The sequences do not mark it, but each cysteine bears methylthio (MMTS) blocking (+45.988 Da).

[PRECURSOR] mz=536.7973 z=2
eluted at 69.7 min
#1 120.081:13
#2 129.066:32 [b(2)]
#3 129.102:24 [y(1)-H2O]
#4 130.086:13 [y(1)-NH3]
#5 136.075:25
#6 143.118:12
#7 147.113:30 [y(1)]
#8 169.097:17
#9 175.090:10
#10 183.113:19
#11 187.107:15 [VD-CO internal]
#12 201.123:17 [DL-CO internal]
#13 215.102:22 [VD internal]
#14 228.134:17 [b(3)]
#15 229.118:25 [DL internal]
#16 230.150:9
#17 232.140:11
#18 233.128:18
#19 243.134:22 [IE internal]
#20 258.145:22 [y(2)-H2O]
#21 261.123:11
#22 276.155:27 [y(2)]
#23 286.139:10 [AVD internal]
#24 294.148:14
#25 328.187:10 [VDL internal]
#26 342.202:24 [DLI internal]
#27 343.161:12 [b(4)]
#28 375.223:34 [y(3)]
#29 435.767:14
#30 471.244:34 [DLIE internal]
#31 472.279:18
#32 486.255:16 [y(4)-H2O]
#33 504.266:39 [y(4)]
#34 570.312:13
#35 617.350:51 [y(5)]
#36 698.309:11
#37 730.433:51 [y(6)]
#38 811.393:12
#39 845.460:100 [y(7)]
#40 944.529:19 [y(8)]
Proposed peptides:
- GAVDLIEVEK, probability 0.99
Mass error: -1.1 ppm; Order taken from the database: G1-A2

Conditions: Sample organism: Marchantia polymorpha. Peptides were produced with trypsin as the protease. Setup: Orbitrap Exploris 480, HCD.